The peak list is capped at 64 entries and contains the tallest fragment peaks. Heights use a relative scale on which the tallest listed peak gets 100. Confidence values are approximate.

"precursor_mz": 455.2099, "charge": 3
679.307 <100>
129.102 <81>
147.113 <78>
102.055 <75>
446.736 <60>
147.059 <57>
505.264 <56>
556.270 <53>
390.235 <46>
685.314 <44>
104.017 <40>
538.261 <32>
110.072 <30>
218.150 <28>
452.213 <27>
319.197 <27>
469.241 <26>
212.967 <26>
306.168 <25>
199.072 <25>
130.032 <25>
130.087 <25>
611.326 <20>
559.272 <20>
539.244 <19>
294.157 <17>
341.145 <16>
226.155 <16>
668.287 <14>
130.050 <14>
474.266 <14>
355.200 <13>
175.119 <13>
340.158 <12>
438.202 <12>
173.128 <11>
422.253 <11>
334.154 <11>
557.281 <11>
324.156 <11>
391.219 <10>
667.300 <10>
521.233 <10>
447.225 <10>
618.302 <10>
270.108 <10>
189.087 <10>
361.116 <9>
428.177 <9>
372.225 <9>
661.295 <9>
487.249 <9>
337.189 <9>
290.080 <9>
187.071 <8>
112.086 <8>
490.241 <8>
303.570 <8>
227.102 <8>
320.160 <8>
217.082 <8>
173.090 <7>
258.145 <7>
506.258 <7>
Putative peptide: KPENSEC[Propionamide]DATAK
ID confidence: almost certain, 99%
Competing matches: none in contention
Precursor error: -0.5 ppm
Matched intensity: 65%
Species: Bos taurus
Neutral mass: 1362.608 Da
Marked peaks: 147.113 is y1; 218.150 is y2; 319.197 is y3; 390.235 is y4; 505.264 is y5; 679.307 is y6; 340.158 is y6(2+); 226.155 is b2; 355.200 is b3; 469.241 is b4; 556.270 is b5; 685.314 is b6; 129.102 is y1-H2O; 130.087 is y1-NH3; 372.225 is y4-H2O; 487.249 is y5-H2O; 661.295 is y6-H2O; 337.189 is b3-H2O; 452.213 is b4-NH3; 538.261 is b5-H2O; 539.244 is b5-NH3; 667.300 is b6-H2O; 668.287 is b6-NH3; 334.154 is b6-H2O(2+); 173.090 is int AT; 187.071 is int DA; 189.087 is int SE-CO; 199.072 is int SE-H2O; 217.082 is int SE; 227.102 is int PE; 290.080 is int C[Propionamide]D; 341.145 is int PEN; 361.116 is int C[Propionamide]DA; 428.177 is int PENS; 102.055 is imm E

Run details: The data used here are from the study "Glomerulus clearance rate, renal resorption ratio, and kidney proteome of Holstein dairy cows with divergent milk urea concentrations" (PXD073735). Source species: Bos taurus. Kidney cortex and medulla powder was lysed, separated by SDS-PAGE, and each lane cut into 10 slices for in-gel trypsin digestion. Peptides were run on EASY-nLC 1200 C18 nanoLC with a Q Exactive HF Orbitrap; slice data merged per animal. Conditions of this sample: strain: German Holstein; material: kidney cortex and medulla; medium: total mixed ration, 15% crude protein. Cleavage enzyme: trypsin. Source instrument: Q Exactive HF.